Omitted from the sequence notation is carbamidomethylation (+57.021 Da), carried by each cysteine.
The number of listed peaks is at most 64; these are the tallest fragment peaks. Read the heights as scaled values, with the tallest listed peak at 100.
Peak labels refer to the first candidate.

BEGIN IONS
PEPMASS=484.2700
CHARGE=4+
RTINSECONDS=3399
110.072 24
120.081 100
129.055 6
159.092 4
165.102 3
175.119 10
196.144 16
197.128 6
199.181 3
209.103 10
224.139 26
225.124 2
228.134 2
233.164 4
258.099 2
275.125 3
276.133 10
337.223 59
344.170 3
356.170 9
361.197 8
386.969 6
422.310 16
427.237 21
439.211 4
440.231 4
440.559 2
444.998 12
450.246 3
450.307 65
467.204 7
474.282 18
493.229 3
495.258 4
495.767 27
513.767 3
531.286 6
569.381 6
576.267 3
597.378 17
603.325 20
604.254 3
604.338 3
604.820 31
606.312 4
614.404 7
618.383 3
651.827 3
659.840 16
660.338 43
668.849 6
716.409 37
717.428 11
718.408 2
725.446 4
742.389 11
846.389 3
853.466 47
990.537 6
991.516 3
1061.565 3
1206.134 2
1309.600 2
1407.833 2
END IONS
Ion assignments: imm. H at 110.072 | imm. F at 120.081 | imm. W at 159.092 | y1 at 175.119 | a2 at 197.128 | internal-AH at 209.103 | b2 at 225.124 | internal-HH at 275.125 | internal-FQ at 276.133 | y2-NH3 at 344.170 | internal-FAH at 356.170 | y2 at 361.197 | y6++ at 427.237 | y3 at 474.282 | internal-FAHH at 493.229 | y11+++ at 495.258 | y7++ at 495.767 | y8++ at 531.286 | y4 at 603.325 | y9++ at 604.820 | y10-H2O++ at 659.840 | y10-NH3++ at 660.338 | y10++ at 668.849 | y5 at 716.409 | y11++ at 742.389 | y6 at 853.466 | y8 at 1061.565
Putative peptide: (pyro)-QLLLFQFAHHLELWR
Estimated confidence: 90%
Modified residues: cyclisation to pyroglutamate on the N-terminus
Elemental formula: C95H136N24O20
Monoisotopic mass: 1933.0363 Da
Intensity explained: 60%
Backbone bonds with an ion: 12 of 14
Stretches of unproven order: Q1-L2

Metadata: The biological source of the sample is Homo sapiens. The proteins had been digested by trypsin. Precursor fragmentation: HCD.